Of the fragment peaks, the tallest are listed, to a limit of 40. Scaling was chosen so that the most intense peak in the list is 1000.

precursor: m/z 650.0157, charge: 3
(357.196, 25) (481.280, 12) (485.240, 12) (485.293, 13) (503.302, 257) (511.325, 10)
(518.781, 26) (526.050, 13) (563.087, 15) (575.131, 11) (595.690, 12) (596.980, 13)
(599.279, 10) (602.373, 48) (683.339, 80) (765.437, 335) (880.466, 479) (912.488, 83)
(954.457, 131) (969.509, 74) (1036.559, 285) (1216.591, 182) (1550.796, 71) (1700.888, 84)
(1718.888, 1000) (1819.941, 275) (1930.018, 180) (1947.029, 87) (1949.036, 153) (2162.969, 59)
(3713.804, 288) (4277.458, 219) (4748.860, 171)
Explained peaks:
- 503.302: y4+
- 602.373: y5+ +V
- 765.437: y6+ +Y
- 880.466: y7+ +D
- 1036.559: y9+ +GV
- 518.781: y9++
- 1550.796: y14+
- 1718.888: y16+ +PA
- 1819.941: y17+ +T
- 511.325: b5+
- 912.488: b9+
- 969.509: b10+ +G
- 485.293: y4-H2O+
- 1700.888: y16-H2O+
- 357.196: internal PMK
- 481.280: internal PALAQ
Peptide candidates:
1) KTPALAQSDGVDYVPMKK | 0.99
PTMs: none
Calculated monoisotopic mass: 1947.0135 Da
Error: +6.0 ppm
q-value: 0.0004
Order not shown by the fragments: P3-A4, A6-D9, P15-K18

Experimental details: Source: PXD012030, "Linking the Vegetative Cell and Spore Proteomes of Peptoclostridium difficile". Sample species: Clostridioides difficile 630. The sample: strain: 630; method: 15N metabolic labelling; ZIC-HILIC fractionation; nanoLC FT-ICR MS/MS. Enzyme used for proteolysis: trypsin.